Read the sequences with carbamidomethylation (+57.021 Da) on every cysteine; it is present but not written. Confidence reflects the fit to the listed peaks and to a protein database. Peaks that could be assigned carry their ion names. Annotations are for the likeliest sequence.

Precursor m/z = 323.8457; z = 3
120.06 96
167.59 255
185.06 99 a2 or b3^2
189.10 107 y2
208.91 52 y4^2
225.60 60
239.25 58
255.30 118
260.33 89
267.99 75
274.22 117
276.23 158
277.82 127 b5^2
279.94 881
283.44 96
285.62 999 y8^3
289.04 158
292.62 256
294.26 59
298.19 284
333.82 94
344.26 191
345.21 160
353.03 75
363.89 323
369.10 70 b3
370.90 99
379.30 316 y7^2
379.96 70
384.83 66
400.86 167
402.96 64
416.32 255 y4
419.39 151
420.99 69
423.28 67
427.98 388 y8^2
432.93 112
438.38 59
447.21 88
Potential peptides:
  DPRANARLG, 0.99
Chemical formula: C39H68N16O13; Monoisotopic mass: 968.5152 Da; Error: +0.1 ppm; Bond coverage: 5 of 8; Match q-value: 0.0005; Protein: Alcohol dehydrogenase 4 (adh4, Q09669); Location: 338-346; Organism: Schizosaccharomyces pombe; Measured neutral mass: 968.515 Da; Order not shown by the fragments: A4-N5, A6-R7, L8-G9

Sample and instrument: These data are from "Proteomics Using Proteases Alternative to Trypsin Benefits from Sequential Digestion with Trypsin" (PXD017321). Source organism: Schizosaccharomyces pombe OY26. Experimental condition: strain: oy26; material: whole cell lysate; extract: in-gel digest with AspN. Peptides were produced with Asp-N as the protease. MS2 spectra: CID, acquired on LTQ Orbitrap Elite. MS2 resolution: low (0.5 m/z tolerance).